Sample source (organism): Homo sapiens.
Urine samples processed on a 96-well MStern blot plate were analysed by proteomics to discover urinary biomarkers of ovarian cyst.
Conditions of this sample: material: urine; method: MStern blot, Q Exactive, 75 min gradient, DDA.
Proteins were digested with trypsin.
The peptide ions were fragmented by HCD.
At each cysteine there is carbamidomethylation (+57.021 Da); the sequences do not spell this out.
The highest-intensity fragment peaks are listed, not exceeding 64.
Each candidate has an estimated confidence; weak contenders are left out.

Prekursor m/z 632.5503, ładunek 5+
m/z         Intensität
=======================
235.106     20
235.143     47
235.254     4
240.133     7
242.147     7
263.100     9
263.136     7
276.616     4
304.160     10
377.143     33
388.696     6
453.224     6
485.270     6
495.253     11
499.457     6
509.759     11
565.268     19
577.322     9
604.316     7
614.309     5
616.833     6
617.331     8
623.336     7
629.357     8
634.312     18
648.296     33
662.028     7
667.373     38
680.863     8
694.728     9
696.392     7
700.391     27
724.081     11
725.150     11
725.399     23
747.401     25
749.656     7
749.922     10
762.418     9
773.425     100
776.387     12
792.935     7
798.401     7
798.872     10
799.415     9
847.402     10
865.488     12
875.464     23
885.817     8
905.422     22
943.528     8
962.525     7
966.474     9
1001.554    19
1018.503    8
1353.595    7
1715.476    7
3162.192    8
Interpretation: YVNKEIQNAVNGVKQIKTLIEKTNEER (near certain)
Modifications: none | Theoretical neutral mass: 3157.7095 Da | Precursor mass error: +1.8 ppm | Share of listed intensity explained: 49% | Bonds covered: 16 of 26 | Source protein: Clusterin (CLU, P10909) | Position in protein: 41-67 | Organism: Homo sapiens | Observed mass: 3157.715 Da | Residues whose order the peaks leave open: Y1-V2, N3-E5, G12-V13, K14-I16, T18-L19, T23-E25, E26-R27
Fragment matches: 304.160 is y2, 648.296 is y5, 776.387 is y6, 388.696 is y6(2+), 905.422 is y7, 453.224 is y7(2+), 1018.503 is y8, 509.759 is y8(2+), 616.833 is y10(2+), 680.863 is y11(2+), 865.488 is y14(2+), 577.322 is y14(3+), 943.528 is y16(2+), 629.357 is y16(3+), 667.373 is y17(3+), 700.391 is y18(3+), 724.081 is y19(3+), 263.136 is b2, 634.312 is b5, 747.401 is b6, 875.464 is b7, 495.253 is b8(2+), 792.935 is y13-NH3(2+), 235.143 is a2, 242.147 is internal IQ, 485.270 is internal NKEI, 617.331 is y10(2+) iso1